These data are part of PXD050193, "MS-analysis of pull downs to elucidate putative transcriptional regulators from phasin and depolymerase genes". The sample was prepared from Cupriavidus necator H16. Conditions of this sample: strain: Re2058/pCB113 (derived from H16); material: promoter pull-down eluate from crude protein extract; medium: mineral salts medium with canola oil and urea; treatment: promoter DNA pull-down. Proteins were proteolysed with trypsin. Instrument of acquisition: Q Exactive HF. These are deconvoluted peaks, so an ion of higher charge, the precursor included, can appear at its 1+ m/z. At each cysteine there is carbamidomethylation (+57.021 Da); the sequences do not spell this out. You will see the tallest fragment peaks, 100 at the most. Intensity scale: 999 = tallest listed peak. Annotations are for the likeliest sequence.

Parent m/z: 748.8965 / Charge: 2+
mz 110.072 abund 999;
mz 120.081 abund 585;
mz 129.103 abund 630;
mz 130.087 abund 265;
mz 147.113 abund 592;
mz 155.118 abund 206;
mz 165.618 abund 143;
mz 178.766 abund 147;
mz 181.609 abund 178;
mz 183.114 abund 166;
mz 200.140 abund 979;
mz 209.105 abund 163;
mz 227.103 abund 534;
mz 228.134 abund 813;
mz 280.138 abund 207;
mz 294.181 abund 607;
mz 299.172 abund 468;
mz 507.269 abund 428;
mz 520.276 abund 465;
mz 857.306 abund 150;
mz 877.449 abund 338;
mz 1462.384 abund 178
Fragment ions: 147.113 is y1 +K, 294.181 is y2 +F, 520.276 is y4 +PE, 877.449 is y8, 228.134 is b2 +NI, 299.172 is b3 +A, 507.269 is b5 +AH, 129.103 is y1-H2O, 130.087 is y1-NH3, 200.140 is a2, 209.105 is internal-AH, 227.103 is internal-PE, 280.138 is internal-AAH, 110.072 is immonium H, 120.081 is immonium F
Plausible peptides: {"NIAAHLATANPEFK": "very high, 99%"}
Formula: C67H105N19O20; Calculated monoisotopic mass: 1495.7783 Da; Matched intensity: 87%; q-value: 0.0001; Species: Cupriavidus necator; Precursor neutral mass: 1495.778 Da